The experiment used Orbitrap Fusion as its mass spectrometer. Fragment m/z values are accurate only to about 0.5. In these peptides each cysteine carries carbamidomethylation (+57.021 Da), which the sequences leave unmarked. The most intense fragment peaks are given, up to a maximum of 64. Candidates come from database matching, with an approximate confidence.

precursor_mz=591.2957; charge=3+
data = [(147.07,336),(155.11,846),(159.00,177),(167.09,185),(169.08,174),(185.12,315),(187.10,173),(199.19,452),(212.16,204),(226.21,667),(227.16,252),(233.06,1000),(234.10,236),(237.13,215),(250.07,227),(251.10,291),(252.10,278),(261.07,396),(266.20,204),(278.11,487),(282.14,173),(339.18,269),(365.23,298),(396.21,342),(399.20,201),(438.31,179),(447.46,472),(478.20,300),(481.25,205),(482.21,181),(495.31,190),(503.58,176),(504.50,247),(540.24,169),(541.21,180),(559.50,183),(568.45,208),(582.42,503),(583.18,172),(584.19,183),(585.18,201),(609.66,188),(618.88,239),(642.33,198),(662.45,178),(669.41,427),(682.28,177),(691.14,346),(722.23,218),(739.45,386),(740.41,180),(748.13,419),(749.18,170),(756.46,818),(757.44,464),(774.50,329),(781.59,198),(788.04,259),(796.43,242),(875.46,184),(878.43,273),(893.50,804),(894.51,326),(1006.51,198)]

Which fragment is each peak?
* 155.11 = y_1 +K(+8.01)
* 226.21 = y_2 +A
* 339.18 = y_3 +L
* 396.21 = y_4 +G
* 495.31 = y_5 +V
* 582.42 = y_6 +S
* 669.41 = y_7 +S
* 756.46 = y_8 +S
* 893.50 = y_9 +H
* 447.46 = y_9 2+
* 1006.51 = y_10 +L
* 568.45 = y_11 2+ +E
* 618.88 = y_12 2+ +T
* 662.45 = y_13 2+ +S
* 691.14 = y_14 2+ +G
* 748.13 = y_15 2+ +N
* 278.11 = b_2 +YN
* 875.46 = y_9-H2O
* 559.50 = y_11-H2O 2+
* 261.07 = b_2-NH3
* 250.07 = a_2
* 757.44 = y_8 isotope
* 894.51 = y_9 isotope

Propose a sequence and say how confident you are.
YNNGSTELHSSSVGLAK(+8.01) (confidence 99%)

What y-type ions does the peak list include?
y1, y2, y3, y4, y5, y6, y7, y8, y9, y10, y11, y12, y13, y14 and y15.

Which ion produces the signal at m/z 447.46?
m/z 447.46: y_9 2+, the last 9 residues (HSSSVGLAK), charge 2+.

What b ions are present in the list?
b2.